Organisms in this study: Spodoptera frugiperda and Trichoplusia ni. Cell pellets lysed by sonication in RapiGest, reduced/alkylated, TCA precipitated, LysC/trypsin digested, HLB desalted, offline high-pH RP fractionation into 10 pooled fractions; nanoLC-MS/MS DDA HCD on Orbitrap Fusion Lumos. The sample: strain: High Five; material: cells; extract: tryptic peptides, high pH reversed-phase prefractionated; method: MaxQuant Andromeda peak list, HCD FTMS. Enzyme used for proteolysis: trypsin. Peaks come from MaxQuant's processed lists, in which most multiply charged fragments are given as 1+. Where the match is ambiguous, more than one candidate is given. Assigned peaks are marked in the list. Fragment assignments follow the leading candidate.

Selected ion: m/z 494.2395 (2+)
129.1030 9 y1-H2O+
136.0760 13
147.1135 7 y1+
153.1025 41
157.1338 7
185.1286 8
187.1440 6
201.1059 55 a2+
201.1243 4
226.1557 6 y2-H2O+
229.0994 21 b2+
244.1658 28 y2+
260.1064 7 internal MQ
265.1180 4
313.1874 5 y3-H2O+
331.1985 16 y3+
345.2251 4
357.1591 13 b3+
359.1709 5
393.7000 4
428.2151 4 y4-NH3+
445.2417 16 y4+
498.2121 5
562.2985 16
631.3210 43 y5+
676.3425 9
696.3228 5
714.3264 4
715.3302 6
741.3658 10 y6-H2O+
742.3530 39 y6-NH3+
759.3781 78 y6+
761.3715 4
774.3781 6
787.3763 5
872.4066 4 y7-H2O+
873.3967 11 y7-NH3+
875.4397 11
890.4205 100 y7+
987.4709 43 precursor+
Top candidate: PMQWNSPK (99%)
Modified residues: none
Backbone bonds with an ion: 7 of 7
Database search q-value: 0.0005
Order not fixed by the main ion series: none